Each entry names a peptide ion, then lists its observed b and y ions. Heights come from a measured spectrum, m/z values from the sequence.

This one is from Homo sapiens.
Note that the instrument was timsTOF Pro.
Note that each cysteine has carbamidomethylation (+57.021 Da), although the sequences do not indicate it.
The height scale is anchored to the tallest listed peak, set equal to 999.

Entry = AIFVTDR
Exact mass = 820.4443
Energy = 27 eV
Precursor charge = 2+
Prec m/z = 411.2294
m/z;Intensität;Zuordnung
290.146;400;y2
391.194;999;y3
490.262;403;y4
637.330;784;y5
750.414;359;y6

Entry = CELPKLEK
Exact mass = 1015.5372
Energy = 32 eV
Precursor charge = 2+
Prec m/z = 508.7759
m/z;Intensität;Zuordnung
276.155;999;y2
389.239;873;y3
628.312;540;b5
727.471;927;y6
741.396;900;b6
856.514;954;y7
870.439;342;b7

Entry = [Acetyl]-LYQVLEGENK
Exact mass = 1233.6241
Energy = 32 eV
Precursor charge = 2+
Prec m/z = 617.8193
m/z;Intensität;Zuordnung
447.224;855;b3
546.292;418;b4
689.346;999;y6
788.415;692;y7
788.419;776;b6

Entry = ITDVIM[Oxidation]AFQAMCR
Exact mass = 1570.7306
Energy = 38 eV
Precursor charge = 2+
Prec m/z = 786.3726
m/z;Intensität;Zuordnung
330.166;857;b3
335.150;464;y2
429.234;284;b4
466.190;169;y3
537.227;502;y4
542.318;448;b5
665.286;999;y5
689.354;426;b6
760.391;600;b7
812.354;770;y6
883.391;213;y7
907.459;311;b8
1030.427;639;y8
1143.511;284;y9
1357.606;115;y11

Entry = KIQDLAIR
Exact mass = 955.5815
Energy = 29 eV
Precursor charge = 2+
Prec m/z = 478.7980
m/z;Intensität;Zuordnung
242.186;195;b2
288.203;188;y2
359.240;232;y3
370.245;130;b3
472.324;401;y4
587.351;206;y5
669.393;257;b6
715.410;999;y6
782.477;183;b7
828.494;487;y7

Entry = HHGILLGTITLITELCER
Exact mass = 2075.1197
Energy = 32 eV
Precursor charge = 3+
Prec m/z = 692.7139
m/z;Intensität;Zuordnung
445.231;309;b4
522.303;521;b10^2
558.315;661;b5
577.276;411;y4
635.388;507;b12^2
671.399;668;b6
706.319;566;y5
807.367;999;y6
829.468;617;b8
920.451;330;y7
1033.535;543;y8
1043.600;624;b10
1134.582;713;y9

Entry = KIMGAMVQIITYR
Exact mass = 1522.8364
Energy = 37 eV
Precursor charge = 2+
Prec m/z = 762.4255
m/z;Intensität;Zuordnung
373.227;554;b3
439.230;726;y3
501.285;999;b5
632.326;927;b6
665.398;302;y5
731.394;374;b7
793.457;740;y6
892.525;618;y7
972.537;532;b9
1023.566;410;y8
1094.603;956;y9
1151.624;474;y10
1282.665;417;y11
1395.749;417;y12

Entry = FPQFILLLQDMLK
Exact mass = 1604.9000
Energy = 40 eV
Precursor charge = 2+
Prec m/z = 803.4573
m/z;Intensität;Zuordnung
373.187;572;b3
391.237;355;y3
520.255;601;b4
633.340;456;b5
634.323;159;y5
747.407;999;y6
859.508;912;b7
860.491;579;y7
973.575;528;y8
1086.659;485;y9
1100.650;514;b9
1215.677;282;b10
1233.728;536;y10
1361.786;427;y11

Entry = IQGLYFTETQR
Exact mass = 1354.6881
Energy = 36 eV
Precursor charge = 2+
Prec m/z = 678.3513
m/z;Intensität;Zuordnung
242.150;999;b2
299.171;559;b3
634.315;749;y5
781.384;500;y6
944.447;184;y7
1057.531;191;y8
1114.553;592;y9

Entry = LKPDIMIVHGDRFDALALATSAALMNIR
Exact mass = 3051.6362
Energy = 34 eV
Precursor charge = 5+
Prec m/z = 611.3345
m/z;Intensität;Zuordnung
402.246;900;y3
533.286;572;y4
646.370;252;y5
717.408;694;y6
788.445;999;y7
875.477;496;y8
910.543;450;b8
947.006;587;b17^2
976.524;465;y9

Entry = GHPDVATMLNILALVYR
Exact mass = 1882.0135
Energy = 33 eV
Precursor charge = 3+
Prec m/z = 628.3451
m/z;Intensität;Zuordnung
437.251;437;y3
506.236;610;b5
518.748;583;b10^2
550.335;999;y4
577.273;551;b6
621.372;799;y5
678.321;432;b7
734.456;524;y6
809.361;292;b8
847.540;524;y7
922.445;410;b9
961.583;335;y8
1036.488;410;b10
1074.667;356;y9
1149.572;259;b11
1333.693;351;b13

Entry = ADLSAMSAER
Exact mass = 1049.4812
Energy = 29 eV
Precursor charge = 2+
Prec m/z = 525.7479
m/z;Intensität;Zuordnung
387.187;372;b4
458.225;400;b5
462.231;403;y4
593.271;320;y5
664.308;289;y6
751.340;999;y7
864.424;179;y8
979.451;258;y9

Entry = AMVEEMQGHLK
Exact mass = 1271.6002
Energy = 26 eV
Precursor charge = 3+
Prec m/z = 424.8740
m/z;Intensität;Zuordnung
397.256;144;y3
454.277;999;y4
582.336;431;y5
713.376;76;y6
842.419;545;y7
971.461;462;y8